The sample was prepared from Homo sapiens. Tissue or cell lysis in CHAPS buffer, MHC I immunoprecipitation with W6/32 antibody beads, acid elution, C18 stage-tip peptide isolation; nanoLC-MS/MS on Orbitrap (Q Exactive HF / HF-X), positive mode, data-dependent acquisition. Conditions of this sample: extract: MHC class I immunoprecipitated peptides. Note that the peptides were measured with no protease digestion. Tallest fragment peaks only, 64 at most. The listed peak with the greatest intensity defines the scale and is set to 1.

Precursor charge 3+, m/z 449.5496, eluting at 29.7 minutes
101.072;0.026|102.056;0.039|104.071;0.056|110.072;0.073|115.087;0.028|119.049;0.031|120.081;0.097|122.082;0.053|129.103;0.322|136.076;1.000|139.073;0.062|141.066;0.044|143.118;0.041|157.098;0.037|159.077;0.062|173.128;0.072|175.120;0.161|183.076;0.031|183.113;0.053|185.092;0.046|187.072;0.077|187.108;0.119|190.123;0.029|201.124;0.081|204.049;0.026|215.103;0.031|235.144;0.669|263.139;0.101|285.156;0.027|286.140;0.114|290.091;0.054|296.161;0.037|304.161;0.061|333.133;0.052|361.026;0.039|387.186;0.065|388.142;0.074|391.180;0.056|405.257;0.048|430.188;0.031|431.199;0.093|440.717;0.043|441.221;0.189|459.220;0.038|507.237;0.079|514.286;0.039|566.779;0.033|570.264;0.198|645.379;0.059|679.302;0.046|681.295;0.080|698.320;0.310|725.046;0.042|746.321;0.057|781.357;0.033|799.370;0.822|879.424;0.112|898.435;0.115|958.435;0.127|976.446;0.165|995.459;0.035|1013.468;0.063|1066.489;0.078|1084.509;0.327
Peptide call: YVADVTQEHER
Estimated confidence: confident, 99%
Alternatives: nothing close
Calculated mass: 1345.6262 Da
Bonds covered: 9 of 10
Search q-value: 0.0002
Observed mass: 1345.627 Da
Stretches of unproven order: Y1-V2
Peak identities: 101.07 immonium Q, 102.06 immonium E, 110.07 immonium H, 136.08 immonium Y, 159.08 internal AD-CO, 173.13 internal VT-CO, 175.12 y1, 183.11 internal VT-H2O, 187.07 internal AD, 187.11 internal DV-CO, 201.12 internal VT, 215.10 internal DV, 235.14 a2, 263.14 b2, 286.14 internal VAD, 304.16 y2, 387.19 internal ADVT, 391.18 y6-H2O(2+), 431.20 b4-H2O, 440.72 y7-H2O(2+), 441.22 y3, 507.24 y8(2+), 570.26 y4, 681.30 y5-NH3, 698.32 y5, 781.36 y6-H2O, 799.37 y6, 898.44 y7, 995.46 y8-H2O, 1013.47 y8, 1066.49 y9-H2O, 1084.51 y9